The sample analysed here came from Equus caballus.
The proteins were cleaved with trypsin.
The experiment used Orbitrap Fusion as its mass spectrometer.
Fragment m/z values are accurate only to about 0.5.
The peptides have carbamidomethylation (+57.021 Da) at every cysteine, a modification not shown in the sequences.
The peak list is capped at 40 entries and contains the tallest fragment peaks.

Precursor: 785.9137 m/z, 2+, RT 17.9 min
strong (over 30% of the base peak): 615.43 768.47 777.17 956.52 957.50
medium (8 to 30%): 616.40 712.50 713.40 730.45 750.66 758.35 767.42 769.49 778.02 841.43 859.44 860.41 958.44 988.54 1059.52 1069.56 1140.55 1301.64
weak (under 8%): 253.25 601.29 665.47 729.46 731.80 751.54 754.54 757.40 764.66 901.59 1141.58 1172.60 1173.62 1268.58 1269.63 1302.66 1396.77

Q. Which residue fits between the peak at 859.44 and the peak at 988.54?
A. For a gap of 129.10, the match is glutamate (E), with residue mass 129.04.

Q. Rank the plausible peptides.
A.
#1 LRELAEEDLAQQR	very high

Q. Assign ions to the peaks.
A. 253.25 is b2-NH3 | 615.43 is y5 | 616.40 is y5 M+1 | 712.50 is b6 | 729.46 is y12^2+ | 730.45 is y6 | 777.17 is parent-H2O^2+ | 841.43 is b7 | 859.44 is y7 | 860.41 is y7 M+1 | 956.52 is b8 | 957.50 is b8 M+1 | 988.54 is y8 | 1059.52 is y9 | 1069.56 is b9 | 1140.55 is b10 | 1141.58 is b10 M+1 | 1172.60 is y10 | 1173.62 is y10 M+1 | 1268.58 is b11 | 1269.63 is b11 M+1 | 1301.64 is y11 | 1302.66 is y11 M+1 | 1396.77 is b12